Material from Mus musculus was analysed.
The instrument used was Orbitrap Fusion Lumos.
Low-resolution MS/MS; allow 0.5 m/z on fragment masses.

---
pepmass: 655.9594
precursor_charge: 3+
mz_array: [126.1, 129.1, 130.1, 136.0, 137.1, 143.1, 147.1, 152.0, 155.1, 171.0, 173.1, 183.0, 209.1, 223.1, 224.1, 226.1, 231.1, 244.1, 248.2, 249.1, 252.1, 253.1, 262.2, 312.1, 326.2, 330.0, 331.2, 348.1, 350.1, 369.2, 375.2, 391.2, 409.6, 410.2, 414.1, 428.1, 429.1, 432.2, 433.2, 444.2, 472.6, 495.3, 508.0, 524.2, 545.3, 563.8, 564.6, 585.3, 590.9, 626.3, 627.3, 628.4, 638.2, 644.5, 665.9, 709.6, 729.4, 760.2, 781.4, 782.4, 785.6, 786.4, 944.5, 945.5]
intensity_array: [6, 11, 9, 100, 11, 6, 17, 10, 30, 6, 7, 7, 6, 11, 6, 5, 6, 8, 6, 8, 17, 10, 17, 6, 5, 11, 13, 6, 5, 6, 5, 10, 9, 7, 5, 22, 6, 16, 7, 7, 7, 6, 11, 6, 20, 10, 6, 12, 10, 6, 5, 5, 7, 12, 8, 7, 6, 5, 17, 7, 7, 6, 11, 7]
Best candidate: S[+79.9663]LS[+79.9663]TSGESLYHVLGLDK [65%] or S[+79.9663]LSTSGES[+79.9663]LYHVLGLDK [10%] or S[+79.9663]LST[+79.9663]SGESLYHVLGLDK [5%]
Identified fragments, taking the likeliest candidate: 129.1 is y1-H2O; 136.0 is imm Y; 147.1 is y1; 183.0 is b2-H3PO4; 244.1 is y2-H2O; 262.2 is y2; 350.1 is b3-H3PO4; 375.2 is y3; 391.2 is y7++; 432.2 is y4; 545.3 is y5; 563.8 is y10-H2O++; 644.5 is y6; 665.9 is y12++; 709.6 is y13++; 781.4 is y7; 782.4 is y7 13C; 944.5 is y8; 945.5 is y8 13C